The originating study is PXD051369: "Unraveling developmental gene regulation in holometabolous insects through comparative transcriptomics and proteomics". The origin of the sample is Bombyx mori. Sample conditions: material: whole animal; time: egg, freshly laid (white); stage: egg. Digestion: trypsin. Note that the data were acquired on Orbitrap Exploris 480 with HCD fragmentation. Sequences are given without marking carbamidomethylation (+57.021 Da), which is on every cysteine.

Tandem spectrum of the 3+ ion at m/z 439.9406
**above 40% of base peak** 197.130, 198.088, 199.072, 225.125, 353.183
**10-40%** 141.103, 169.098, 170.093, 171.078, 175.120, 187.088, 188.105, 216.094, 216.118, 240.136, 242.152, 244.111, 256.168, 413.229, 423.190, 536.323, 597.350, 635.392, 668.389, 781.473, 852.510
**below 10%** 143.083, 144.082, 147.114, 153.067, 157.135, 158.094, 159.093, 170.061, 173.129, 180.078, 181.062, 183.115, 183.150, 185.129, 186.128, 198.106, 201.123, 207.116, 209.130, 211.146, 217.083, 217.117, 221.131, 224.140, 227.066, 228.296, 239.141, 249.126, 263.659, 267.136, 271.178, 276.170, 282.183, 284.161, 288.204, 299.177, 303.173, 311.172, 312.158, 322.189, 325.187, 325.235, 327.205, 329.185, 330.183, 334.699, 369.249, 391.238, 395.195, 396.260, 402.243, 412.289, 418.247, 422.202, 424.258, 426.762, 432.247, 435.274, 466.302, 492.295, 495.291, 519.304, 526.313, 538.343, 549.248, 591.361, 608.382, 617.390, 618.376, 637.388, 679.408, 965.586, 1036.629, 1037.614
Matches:
1. LPAALALAALHTR | almost certain
Mods: none
Calculated mass: 1316.7929 Da
Bonds covered: 12 of 12
Assigned peaks:
y1-NH3+ 158.094
y1+ 175.120
a2+ 183.150
y3++ 207.116
b2+ 211.146
y4++ 263.659
y2+ 276.170
b3+ 282.183
y5++ 299.177
y6++ 334.699
y7++ 391.238
y12+++ 402.243
y3+ 413.229
y8-NH3++ 418.247
y8++ 426.762
b5+ 466.302
y4+ 526.313
y5+ 597.350
y6+ 668.389
y7+ 781.473
y8+ 852.510
y9+ 965.586
y10+ 1036.629